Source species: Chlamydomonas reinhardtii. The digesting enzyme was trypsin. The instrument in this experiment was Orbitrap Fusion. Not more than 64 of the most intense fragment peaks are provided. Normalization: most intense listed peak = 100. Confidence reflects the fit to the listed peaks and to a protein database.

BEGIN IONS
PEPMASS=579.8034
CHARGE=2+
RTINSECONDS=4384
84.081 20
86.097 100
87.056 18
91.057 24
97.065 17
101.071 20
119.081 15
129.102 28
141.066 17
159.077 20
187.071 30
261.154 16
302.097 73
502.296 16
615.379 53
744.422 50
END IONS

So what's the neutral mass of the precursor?
The value is 1157.592 Da, the product of (m/z − 1.00728) and 2.

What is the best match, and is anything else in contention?
ADDLELQLNK
Estimated probability: 0.99

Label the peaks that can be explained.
[(84.081, "immonium K-NH3"), (86.097, "immonium L/I"), (87.056, "immonium N"), (101.071, "immonium Q"), (129.102, "y1-H2O"), (159.077, "a2"), (187.071, "b2"), (261.154, "y2"), (302.097, "b3"), (502.296, "y4"), (615.379, "y5"), (744.422, "y6")]

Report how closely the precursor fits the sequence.
Using the theoretical m/z of 579.8037, one obtains an error of -0.5 ppm.